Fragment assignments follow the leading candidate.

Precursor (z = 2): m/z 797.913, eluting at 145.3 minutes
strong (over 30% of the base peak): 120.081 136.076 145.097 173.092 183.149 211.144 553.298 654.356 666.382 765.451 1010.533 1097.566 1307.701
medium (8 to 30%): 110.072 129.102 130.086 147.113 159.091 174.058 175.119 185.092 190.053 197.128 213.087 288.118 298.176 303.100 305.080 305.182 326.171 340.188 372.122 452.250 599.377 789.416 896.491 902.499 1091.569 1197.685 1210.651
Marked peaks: {"y1 +K": 147.113, "y3 +SA": 305.182, "y4 +F": 452.250, "y5 +T": 553.298, "y6 +L": 666.382, "y7 +V": 765.451, "y8 +M": 896.491, "y9 +N": 1010.533, "y10 +S": 1097.566, "y11 +L": 1210.651, "y12 +P": 1307.701, "y12++": 654.356, "b2 +TA": 173.092, "b3 +D": 288.118, "y1-H2O": 129.102, "y1-NH3": 130.086, "a2": 145.097, "int. PL-CO": 183.149, "int. DP-CO": 185.092, "int. PL": 211.144, "int. DP": 213.087, "int. PLS": 298.176, "int. DPL": 326.171, "F immonium": 120.081}
Matches:
#1 TADPLSNMVLTFSAK (0.99)
Formula: C70H115N17O23S | Taxon: Mus musculus | Termini: one end was not made by the enzyme | Residues the ladder does not order: T1-A2, S13-A14

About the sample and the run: Biological source: Mus musculus. Recorded for this sample: genotype: wild type. The enzyme used for digestion was trypsin. Recorded with HCD fragmentation (instrument: Q Exactive Plus).